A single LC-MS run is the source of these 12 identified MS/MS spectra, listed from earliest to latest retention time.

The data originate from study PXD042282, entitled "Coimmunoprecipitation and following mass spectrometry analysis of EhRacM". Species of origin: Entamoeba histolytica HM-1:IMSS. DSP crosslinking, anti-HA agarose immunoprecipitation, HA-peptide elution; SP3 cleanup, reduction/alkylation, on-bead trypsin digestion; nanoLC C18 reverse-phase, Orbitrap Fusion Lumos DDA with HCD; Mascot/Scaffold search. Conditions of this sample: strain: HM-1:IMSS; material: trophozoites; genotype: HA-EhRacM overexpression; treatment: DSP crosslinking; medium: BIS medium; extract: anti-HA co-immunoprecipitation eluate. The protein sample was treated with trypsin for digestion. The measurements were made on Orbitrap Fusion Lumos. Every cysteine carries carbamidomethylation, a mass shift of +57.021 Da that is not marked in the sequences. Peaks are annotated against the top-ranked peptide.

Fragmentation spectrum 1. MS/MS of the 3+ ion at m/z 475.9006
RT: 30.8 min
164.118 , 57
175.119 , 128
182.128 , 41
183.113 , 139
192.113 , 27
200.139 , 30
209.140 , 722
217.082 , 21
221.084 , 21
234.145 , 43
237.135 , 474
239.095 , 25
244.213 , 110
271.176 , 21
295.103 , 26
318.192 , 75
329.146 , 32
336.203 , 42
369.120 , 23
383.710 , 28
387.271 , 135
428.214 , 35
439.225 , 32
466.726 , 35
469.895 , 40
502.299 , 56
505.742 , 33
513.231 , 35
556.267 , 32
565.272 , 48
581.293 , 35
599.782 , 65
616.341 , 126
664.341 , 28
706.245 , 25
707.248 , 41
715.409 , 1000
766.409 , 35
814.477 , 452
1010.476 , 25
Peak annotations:
y2 +SK: 234.145
y5 +EFA: 581.293
y7 +GK: 766.409
y7(2+): 383.710
y9 +DE: 1010.476
y9(2+): 505.742
y10(2+) +T: 556.267
y11(2+) +S: 599.782
y8-H2O(2+): 439.225
b5-H2O: 513.231
a2: 200.139
p-H2O(3+): 469.895
Rank 1: QVSTDEGKEFASK
Probability: 90%
Looks chimeric with: HVVNDVIR, charge 2, m/z 476.27; its peaks: y1 175.119, b2 237.135, b3 336.203, y3 387.271, y4 502.299, b5 565.272, y5 616.341, b6 664.341, y6 715.409, y7 814.477

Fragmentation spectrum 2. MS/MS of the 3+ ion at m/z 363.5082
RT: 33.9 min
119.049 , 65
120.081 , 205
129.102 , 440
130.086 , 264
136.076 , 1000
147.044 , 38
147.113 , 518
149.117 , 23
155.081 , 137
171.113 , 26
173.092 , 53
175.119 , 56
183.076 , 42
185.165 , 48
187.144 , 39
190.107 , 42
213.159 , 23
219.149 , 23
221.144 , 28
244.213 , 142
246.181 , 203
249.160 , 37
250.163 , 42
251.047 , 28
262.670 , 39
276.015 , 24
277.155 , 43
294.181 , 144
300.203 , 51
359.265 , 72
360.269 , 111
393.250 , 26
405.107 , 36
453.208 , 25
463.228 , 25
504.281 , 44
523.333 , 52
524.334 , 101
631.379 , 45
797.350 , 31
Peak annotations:
y1 +K: 147.113
y2 +F: 294.181
y3 +V: 393.250
y6 +CDE: 797.350
y7(2+) +K: 463.228
y1-H2O: 129.102
y1-NH3: 130.086
y2-NH3: 277.155
y4-H2O: 504.281
int. CDE: 405.107
imm(F): 120.081
imm(Y): 136.076
Rank 1: YKCDEVFK
Probability: 99%

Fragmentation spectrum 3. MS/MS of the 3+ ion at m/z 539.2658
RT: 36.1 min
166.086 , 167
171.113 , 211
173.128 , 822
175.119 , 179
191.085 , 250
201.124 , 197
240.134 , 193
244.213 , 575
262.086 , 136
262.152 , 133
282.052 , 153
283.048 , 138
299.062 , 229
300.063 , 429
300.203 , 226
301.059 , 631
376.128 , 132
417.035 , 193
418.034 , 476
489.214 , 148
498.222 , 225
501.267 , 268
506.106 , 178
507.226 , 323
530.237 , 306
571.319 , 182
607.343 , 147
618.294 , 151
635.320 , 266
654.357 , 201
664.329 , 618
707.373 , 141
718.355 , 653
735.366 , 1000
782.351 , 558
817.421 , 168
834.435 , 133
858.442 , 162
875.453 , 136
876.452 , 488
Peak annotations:
y5: 635.320
y6 +M(ox): 782.351
b5: 501.267
b6 +Y: 664.329
b7 +A: 735.366
b8 +V: 834.435
y5-CH4SO: 571.319
y5-NH3: 618.294
y6-CH4SO: 718.355
y7-CH4SO: 817.421
b2-H2O: 240.134
a7: 707.373
int. M(ox)NN: 376.128
int. NNM(ox)I: 489.214
Rank 1: KESVGYAVM(ox)NNM(ox)IK
Probability: 90%

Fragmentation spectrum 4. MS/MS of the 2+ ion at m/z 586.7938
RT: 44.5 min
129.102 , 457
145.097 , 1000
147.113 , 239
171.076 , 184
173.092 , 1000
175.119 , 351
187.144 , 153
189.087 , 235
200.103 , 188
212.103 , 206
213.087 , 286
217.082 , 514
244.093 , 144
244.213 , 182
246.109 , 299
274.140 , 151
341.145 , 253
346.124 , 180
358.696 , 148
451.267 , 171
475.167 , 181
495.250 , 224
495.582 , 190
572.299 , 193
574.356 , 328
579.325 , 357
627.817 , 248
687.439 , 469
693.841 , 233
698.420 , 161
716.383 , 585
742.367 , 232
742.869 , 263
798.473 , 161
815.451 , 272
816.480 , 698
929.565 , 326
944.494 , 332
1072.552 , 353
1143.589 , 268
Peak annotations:
y1 +K: 147.113
y6: 698.420
b2 +TD: 217.082
b3 +E: 346.124
b4 +E: 475.167
y1-H2O: 129.102
a2: 189.087
Rank 1: TDEEIPNLNK
Probability: 90%
Looks chimeric with: TATPDQAQEVHQYIR, charge 3, m/z 586.29; its peaks: b2 173.092, y1 175.119, b3 274.140, y3 451.267, y4 579.325, y5 716.383, y6 815.451, y7 944.494, y8 1072.552, y9 1143.589

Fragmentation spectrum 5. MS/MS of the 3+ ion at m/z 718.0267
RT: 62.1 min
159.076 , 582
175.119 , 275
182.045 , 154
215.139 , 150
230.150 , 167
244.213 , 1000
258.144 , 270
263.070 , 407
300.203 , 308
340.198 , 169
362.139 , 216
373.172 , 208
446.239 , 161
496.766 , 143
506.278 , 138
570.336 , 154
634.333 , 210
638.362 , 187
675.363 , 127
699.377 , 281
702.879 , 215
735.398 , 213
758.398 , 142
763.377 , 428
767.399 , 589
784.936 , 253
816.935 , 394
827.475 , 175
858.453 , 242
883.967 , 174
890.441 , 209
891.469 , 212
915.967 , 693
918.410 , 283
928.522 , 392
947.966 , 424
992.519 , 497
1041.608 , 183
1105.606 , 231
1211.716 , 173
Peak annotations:
y1 +R: 175.119
y4 +AIM(ox): 506.278
y5 +Q: 634.333
y6 +E: 763.377
y7 +K: 891.469
y7(2+): 446.239
y8 +T: 992.519
y8(2+): 496.766
y9 +I: 1105.606
y11(2+) +GL: 638.362
y12(2+) +E: 702.879
y13(2+) +E: 767.399
y14(2+) +V: 816.935
y16(2+) +DM(ox): 947.966
b2 +TG: 159.076
b3 +V: 258.144
b4 +D: 373.172
b17(2+): 915.967
y5-CH4SO: 570.336
y6-CH4SO: 699.377
y7-CH4SO: 827.475
y8-CH4SO: 928.522
y9-CH4SO: 1041.608
y11-CH4SO: 1211.716
y13-CH4SO(2+): 735.398
y13-H2O(2+): 758.398
y14-CH4SO(2+): 784.936
a3: 230.150
int. IT: 215.139
int. DM(ox): 263.070
int. VDM(ox): 362.139
Rank 1: TGVDM(ox)VEEGLITKEQAIM(ox)R
Probability: 99%

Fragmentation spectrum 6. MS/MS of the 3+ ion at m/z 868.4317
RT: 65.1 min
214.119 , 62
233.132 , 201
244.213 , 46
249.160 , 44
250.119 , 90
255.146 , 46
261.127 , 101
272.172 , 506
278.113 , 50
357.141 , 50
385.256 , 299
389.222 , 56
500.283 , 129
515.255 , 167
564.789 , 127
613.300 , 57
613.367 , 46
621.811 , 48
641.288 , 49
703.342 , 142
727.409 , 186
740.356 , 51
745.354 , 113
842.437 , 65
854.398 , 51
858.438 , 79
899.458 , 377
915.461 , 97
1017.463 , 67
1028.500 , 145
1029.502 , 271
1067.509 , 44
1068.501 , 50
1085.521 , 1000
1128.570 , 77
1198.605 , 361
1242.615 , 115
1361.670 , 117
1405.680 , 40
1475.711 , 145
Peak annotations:
y2 +PR: 272.172
y3 +I: 385.256
y4 +D: 500.283
y5 +I: 613.367
y6 +N: 727.409
y7 +D: 842.437
y8 +G: 899.458
y9 +E: 1028.500
y10 +G: 1085.521
y11 +L: 1198.605
y12 +Y: 1361.670
y13 +N: 1475.711
b2 +M(ox)I: 261.127
b3 +K: 389.222
b7: 745.354
b8 +I: 858.438
b9 +G: 915.461
b10 +N: 1029.502
b10(2+): 515.255
b11 +V: 1128.570
b11(2+): 564.789
b12 +N: 1242.615
b12(2+): 621.811
b13 +Y: 1405.680
b13(2+): 703.342
y2-NH3: 255.146
y10-H2O: 1067.509
y10-NH3: 1068.501
b6-NH3: 613.300
a2: 233.132
int. NV: 214.119
int. NY-CO: 250.119
int. NY: 278.113
int. PGSD: 357.141
Rank 1: M(ox)IKPGSDIGNVNYLGEGDNIDIPR
Probability: 99%

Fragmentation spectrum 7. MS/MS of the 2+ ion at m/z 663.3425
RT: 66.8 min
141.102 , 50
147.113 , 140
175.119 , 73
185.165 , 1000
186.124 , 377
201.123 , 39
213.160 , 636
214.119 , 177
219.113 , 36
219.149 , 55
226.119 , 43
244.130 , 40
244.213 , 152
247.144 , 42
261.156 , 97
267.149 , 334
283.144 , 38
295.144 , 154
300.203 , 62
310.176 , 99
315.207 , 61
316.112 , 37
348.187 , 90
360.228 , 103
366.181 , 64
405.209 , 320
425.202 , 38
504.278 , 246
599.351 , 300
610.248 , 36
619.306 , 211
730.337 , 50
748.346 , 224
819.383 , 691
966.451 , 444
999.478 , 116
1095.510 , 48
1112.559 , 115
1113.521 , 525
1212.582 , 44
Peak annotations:
y1 +K: 147.113
y2 +Y: 310.176
y3 +D: 425.202
y8: 999.478
y9 +I: 1112.559
b2 +NV: 214.119
a2: 186.124
Rank 1: NVIGQFEIDYK
Probability: 90%

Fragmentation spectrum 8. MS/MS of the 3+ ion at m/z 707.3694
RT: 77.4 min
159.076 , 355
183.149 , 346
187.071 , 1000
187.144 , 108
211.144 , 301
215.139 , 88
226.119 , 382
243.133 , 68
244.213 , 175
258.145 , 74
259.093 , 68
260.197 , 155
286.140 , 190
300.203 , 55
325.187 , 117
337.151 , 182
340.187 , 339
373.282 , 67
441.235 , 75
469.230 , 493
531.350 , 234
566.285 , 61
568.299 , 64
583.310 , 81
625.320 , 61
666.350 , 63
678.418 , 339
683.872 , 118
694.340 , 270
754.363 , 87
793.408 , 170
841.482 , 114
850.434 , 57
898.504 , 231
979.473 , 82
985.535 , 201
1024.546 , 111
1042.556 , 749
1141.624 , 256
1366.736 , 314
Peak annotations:
y2 +LK: 260.197
y3 +I: 373.282
y3(2+): 187.144
y5 +GT: 531.350
y6 +F: 678.418
y7 +Y: 841.482
y8 +G: 898.504
y9 +S: 985.535
y10 +G: 1042.556
y11 +V: 1141.624
y13 +PQ: 1366.736
y13(2+): 683.872
b2 +GE: 187.071
b3 +V: 286.140
b6 +PLE: 625.320
b7 +E: 754.363
b9 +PQ: 979.473
y10-H2O: 1024.546
a2: 159.076
a3: 258.145
int. PL-CO: 183.149
int. PL: 211.144
int. TI: 215.139
int. PQ: 226.119
int. LE: 243.133
int. EE: 259.093
int. PQV: 325.187
int. PLE: 340.187
int. PLEE: 469.230
int. PLEEP: 566.285
int. PLEEPQ: 694.340
Rank 1: GEVPLEEPQVGSGYFGTILK
Probability: 99%

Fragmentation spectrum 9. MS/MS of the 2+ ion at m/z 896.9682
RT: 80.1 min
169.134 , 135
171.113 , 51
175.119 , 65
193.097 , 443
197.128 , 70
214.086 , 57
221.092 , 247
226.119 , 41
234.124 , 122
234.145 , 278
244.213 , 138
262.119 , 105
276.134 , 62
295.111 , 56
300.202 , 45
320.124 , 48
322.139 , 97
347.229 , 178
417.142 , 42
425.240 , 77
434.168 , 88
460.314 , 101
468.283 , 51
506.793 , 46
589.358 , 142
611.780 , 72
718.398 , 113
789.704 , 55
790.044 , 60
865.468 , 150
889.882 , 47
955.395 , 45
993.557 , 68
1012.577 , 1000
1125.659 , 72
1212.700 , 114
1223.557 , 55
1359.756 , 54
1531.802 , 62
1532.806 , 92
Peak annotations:
y1 +R: 175.119
y9: 1012.577
y9(2+): 506.793
y10 +I: 1125.659
y11 +S: 1212.700
y12 +F: 1359.756
y14 +GD: 1531.802
b2 +NF: 262.119
b4 +GD: 434.168
b4-NH3: 417.142
a2: 234.124
int. FGD: 320.124
y14 13C: 1532.806
Rank 1: NFGDFSIPQTGEVLLR
Probability: 90%

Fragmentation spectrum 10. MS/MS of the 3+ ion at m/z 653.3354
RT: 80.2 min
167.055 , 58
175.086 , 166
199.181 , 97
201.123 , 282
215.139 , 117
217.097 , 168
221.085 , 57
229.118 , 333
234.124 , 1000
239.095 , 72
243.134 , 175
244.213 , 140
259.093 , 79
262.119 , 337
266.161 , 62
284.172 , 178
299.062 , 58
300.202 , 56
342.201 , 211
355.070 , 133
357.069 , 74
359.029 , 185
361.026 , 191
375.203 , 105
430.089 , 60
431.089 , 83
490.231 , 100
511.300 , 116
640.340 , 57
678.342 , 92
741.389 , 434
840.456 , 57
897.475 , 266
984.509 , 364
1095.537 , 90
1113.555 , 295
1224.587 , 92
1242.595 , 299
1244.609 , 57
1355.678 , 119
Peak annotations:
y2 +HK: 284.172
y4 +NL: 511.300
y5 +E: 640.340
y6 +T: 741.389
y7 +V: 840.456
y8 +G: 897.475
y9 +S: 984.509
y10 +E: 1113.555
y11 +E: 1242.595
y12 +L: 1355.678
y12(2+): 678.342
b2 +NF: 262.119
b3 +I: 375.203
b4 +D: 490.231
y2-H2O: 266.161
y10-H2O: 1095.537
y11-H2O: 1224.587
a2: 234.124
int. VT: 201.123
int. LE-CO: 215.139
int. ID: 229.118
int. LE: 243.134
int. EE: 259.093
int. IDI: 342.201
Rank 1: NFIDILEESGVTENLHK
Probability: 99%

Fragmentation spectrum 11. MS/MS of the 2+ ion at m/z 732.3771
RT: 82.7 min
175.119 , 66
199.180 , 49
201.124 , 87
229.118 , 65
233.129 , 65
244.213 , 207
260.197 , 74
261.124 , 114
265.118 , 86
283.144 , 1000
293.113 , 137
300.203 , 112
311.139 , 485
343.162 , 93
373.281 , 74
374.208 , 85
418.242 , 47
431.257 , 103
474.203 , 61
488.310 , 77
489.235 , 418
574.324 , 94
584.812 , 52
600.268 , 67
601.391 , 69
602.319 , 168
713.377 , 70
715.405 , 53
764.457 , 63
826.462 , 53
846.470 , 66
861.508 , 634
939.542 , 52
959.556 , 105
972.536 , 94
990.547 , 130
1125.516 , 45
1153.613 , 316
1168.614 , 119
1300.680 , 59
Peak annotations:
y2 +LK: 260.197
y3 +I: 373.281
y4 +D: 488.310
y5 +L: 601.391
y6 +Y: 764.457
y7 +P: 861.508
y7(2+): 431.257
y8 +E: 990.547
y9 +Y: 1153.613
y10 +F: 1300.680
b2 +YF: 311.139
b3 +Y: 474.203
y8-H2O: 972.536
a2: 283.144
int. LD-CO: 201.124
int. LD: 229.118
int. PY-CO: 233.129
int. PY: 261.124
int. YE-CO: 265.118
int. YE: 293.113
int. PYL: 374.208
int. PYLD: 489.235
int. PYLDI: 602.319
int. PYLDIL: 715.405
Rank 1: YFYEPYLDILK
Probability: 99%

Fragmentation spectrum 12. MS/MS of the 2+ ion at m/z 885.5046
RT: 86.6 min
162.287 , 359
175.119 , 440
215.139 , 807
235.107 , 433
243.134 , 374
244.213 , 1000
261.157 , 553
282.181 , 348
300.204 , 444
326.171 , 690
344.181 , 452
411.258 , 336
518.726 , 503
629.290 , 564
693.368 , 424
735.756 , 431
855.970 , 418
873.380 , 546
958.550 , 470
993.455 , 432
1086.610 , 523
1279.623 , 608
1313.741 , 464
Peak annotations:
y2 +NK: 261.157
y8: 958.550
y9 +Q: 1086.610
y11 +NI: 1313.741
b2 +EL: 243.134
b3 +T: 344.181
b3-H2O: 326.171
a2: 215.139
Rank 1: ELTLNIQEIQTLLNK
Probability: 90%